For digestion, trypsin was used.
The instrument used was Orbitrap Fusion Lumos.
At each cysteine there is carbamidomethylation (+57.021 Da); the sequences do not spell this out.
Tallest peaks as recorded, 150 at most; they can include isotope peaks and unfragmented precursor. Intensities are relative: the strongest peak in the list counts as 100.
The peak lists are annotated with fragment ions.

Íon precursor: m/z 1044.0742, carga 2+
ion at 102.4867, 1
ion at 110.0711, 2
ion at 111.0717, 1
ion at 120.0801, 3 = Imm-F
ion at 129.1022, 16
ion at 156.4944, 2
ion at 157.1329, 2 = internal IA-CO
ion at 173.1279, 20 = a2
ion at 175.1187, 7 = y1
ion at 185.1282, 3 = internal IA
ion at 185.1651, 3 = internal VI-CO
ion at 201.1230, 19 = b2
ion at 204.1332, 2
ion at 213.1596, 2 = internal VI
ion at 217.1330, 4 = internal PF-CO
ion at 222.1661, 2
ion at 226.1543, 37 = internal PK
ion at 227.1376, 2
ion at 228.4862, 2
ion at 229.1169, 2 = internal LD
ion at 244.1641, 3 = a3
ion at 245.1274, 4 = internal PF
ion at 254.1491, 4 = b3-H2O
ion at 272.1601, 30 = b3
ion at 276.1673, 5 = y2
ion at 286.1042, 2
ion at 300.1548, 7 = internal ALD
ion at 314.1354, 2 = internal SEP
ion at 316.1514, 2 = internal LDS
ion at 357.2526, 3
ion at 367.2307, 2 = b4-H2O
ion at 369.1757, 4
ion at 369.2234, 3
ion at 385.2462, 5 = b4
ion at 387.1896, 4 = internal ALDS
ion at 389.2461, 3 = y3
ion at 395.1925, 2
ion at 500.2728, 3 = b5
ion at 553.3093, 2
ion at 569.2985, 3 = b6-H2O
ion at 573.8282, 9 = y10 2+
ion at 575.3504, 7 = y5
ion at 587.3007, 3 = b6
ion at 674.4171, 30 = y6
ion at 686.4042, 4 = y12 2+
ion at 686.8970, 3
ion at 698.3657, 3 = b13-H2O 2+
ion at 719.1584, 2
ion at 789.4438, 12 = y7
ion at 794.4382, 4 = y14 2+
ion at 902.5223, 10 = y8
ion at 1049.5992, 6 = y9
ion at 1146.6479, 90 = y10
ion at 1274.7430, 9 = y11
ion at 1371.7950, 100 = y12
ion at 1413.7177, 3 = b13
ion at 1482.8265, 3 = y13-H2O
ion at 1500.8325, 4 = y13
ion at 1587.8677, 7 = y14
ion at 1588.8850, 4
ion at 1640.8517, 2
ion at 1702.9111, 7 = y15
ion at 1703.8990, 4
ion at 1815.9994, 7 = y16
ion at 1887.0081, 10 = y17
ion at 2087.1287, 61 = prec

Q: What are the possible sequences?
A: SIALDSEPKPFIDVSVITR, high

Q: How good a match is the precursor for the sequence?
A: Since the calculated m/z is 1044.0728, the error works out to +1.4 ppm.

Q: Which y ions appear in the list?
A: y1, y2, y3, y5, y6, y7, y8, y9, y10, y11, y12, y13, y14, y15, y16 and y17.

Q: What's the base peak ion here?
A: m/z 1371.7950 represents y12, namely the last 12 residues (PKPFIDVSVITR), charge 1+.

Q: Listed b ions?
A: b2, b3, b4, b5, b6 and b13.